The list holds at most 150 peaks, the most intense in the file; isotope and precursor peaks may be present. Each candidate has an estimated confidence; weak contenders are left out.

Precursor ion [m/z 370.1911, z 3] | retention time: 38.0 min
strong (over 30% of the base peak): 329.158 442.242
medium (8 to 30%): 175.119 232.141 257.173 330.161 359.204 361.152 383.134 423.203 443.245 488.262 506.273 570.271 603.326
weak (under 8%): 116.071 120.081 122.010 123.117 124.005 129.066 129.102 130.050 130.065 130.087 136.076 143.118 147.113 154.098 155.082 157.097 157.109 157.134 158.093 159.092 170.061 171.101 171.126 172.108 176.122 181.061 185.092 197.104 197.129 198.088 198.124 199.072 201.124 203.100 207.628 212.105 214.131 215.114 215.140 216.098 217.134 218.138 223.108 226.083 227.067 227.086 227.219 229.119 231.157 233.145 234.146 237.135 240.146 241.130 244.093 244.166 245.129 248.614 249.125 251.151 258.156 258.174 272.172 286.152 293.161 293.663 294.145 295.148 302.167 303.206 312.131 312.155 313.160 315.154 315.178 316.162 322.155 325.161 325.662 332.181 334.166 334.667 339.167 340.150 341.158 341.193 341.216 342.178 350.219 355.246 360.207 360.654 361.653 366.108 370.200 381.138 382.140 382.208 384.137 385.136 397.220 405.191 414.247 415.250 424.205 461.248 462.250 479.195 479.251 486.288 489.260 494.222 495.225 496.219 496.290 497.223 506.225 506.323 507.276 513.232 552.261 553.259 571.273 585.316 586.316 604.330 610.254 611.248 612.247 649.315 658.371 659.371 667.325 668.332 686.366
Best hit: RGDLPFTM[+15.9949]R
P(correct): 99%
PTMs: oxidation on M8 | Elemental formula: C47H77N15O14S | Cleavages seen: 7 of 8 | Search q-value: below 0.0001 | Taxon: Danio rerio
Interpreted peaks:
* 329.158 = b3+
* 442.242 = b4+
* 506.273 = y4-CH4SO+
* 359.204 = y3-CH4SO+
* 423.203 = y3+
* 570.271 = y4+
* 175.119 = y1+
* 603.326 = y5-CH4SO+
* 443.245 = b4+ iso1
* 330.161 = b3+ iso1
* 414.247 = a4+
* 507.276 = y4-CH4SO+ iso1
* 552.261 = y4-H2O+
* 325.161 = y5-H2O++
* 217.134 = internal PF-CO
* 334.166 = y5++
* 120.081 = imm. F
* 158.093 = y1-NH3+
* 360.207 = y3-CH4SO+ iso1
* 571.273 = y4+ iso1
* 258.156 = y2-CH4SO+
* 667.325 = y5+
* 302.167 = y5-CH4SO++
* 424.205 = y3+ iso1
* 322.155 = y2+
* 312.131 = b3-NH3+
* 604.330 = y5-CH4SO+ iso1
* 658.371 = a6+
* 649.315 = y5-H2O+
* 214.131 = b2+
* 201.124 = internal DL-CO
* 686.366 = b6+
* 334.667 = y5++ iso1
* 325.662 = y5-H2O++ iso1
* 212.105 = y3++
* 245.129 = internal PF
* 415.250 = a4+ iso1
* 203.100 = y3-H2O++
* 405.191 = y3-H2O+
* 668.332 = y5+ iso1
* 659.371 = a6+ iso1
* 176.122 = y1+ iso1
* 157.109 = y1-H2O+
* 197.104 = b2-NH3+
* 229.119 = internal DL
* 218.138 = internal PF-CO iso1
* 249.125 = internal FT

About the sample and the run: The material is from Danio rerio. The digest was prepared with trypsin. Fragmentation: HCD.